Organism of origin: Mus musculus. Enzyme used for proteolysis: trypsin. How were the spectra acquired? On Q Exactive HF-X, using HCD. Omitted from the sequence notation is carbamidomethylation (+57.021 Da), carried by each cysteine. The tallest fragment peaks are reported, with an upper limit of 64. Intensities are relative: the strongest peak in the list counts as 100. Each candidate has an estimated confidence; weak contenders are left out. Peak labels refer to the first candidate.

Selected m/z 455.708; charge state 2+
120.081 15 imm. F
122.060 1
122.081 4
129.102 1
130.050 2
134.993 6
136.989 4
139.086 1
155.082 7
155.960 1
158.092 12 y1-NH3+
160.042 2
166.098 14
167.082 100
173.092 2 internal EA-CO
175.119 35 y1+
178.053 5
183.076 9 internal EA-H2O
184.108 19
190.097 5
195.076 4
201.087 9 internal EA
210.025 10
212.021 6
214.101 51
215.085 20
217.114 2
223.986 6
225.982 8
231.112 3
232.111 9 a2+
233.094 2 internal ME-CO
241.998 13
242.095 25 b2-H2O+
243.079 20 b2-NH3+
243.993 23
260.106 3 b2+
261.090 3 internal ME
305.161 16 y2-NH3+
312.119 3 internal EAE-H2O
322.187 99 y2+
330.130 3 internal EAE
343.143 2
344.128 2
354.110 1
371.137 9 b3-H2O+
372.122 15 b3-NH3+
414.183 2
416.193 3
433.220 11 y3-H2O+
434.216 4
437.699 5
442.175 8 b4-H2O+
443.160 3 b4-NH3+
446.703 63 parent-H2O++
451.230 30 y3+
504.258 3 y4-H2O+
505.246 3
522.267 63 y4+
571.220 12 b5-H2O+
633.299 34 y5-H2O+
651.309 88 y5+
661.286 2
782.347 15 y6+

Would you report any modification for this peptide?
No, none.

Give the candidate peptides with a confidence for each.
QMEAEFR (0.99)

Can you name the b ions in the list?
b2.